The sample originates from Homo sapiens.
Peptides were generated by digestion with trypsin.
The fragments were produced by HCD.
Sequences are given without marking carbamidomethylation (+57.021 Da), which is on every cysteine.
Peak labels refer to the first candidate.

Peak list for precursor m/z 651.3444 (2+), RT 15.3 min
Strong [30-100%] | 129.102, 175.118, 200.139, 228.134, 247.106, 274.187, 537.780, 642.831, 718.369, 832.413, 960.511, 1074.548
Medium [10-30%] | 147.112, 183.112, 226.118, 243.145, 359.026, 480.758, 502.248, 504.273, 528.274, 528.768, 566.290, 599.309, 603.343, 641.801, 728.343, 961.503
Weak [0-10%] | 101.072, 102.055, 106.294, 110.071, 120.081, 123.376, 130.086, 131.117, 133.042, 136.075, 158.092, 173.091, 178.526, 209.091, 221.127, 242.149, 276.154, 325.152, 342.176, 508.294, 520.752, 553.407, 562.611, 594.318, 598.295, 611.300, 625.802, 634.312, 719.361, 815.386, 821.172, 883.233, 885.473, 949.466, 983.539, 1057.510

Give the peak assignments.
175.118: y1 +R; 274.187: y2 +V; 504.273: y4 +TE; 603.343: y5 +V; 718.369: y6 +D; 832.413: y7 +N; 960.511: y8 +K; 480.758: y8^2; 1074.548: y9 +N; 537.780: y9^2; 594.318: y10^2 +L; 228.134: b2 +NL; 342.176: b3 +N; 158.092: y1-NH3; 815.386: y7-NH3; 1057.510: y9-NH3; 528.768: y9-H2O^2; 325.152: b3-NH3; 200.139: a2; 642.831: precursor-NH3^2; 243.145: internal NK; 102.055: Imm-E

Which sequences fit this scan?
NLNKNDVTEVR [0.99]

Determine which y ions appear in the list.
y1, y2, y4, y5, y6, y7, y8, y9 and y10.

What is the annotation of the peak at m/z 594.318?
mz=594.318; ion=y10^2; description=the last 10 residues (LNKNDVTEVR), charge 2+